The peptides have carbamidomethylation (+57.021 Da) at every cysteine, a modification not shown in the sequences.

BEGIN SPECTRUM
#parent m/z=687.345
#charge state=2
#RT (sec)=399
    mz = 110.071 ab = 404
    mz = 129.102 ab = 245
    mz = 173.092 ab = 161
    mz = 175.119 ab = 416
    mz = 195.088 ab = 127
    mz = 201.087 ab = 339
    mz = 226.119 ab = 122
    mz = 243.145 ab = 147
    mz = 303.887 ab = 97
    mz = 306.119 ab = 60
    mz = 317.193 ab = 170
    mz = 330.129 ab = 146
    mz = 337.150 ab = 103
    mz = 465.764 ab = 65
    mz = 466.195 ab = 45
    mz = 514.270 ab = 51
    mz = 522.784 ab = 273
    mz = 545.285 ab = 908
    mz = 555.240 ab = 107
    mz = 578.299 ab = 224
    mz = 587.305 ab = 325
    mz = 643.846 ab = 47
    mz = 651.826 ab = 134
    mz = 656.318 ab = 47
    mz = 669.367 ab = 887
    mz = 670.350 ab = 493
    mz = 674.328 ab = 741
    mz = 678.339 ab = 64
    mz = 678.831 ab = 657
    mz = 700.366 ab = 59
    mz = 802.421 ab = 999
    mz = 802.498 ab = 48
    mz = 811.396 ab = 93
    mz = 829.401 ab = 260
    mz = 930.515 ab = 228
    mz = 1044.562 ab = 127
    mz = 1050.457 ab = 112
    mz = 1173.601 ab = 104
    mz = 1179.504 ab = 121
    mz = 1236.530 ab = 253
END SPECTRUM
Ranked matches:
1. AEENKKEPLCR - 99%
Modifications: only the fixed ones | Elemental formula: C56H96N18O20S | Backbone bonds with an ion: 8 of 10 | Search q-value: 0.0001 | Protein: Ubiquitin domain-containing protein UBFD1 (UBFD1, O14562) | Protein positions: 176-186 | Organism: Homo sapiens
Annotation:
173.09,a2
175.12,y1
201.09,b2
243.15,internal NK
330.13,b3
465.76,y7(2+)
514.27,y8-17(2+)
522.78,y8(2+)
545.29,y4
555.24,b5-17
578.30,y9-18(2+)
587.31,y9(2+)
651.83,y10(2+)
656.32,y5-18
674.33,y5
678.34,p-18(2+)
678.83,p-17(2+)
700.37,b6
802.42,y6
811.40,b7-18
829.40,b7
930.52,y7
1044.56,y8
1173.60,y9

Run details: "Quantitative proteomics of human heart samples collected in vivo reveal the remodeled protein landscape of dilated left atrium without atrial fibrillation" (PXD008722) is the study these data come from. The sample was sourced from Homo sapiens. Sample conditions: material: right atrium biopsy; clinical group: mitral valve regurgitation; fraction: 5. For digestion, trypsin was used. The fragmentation method was HCD, and the measurements were made on Q Exactive.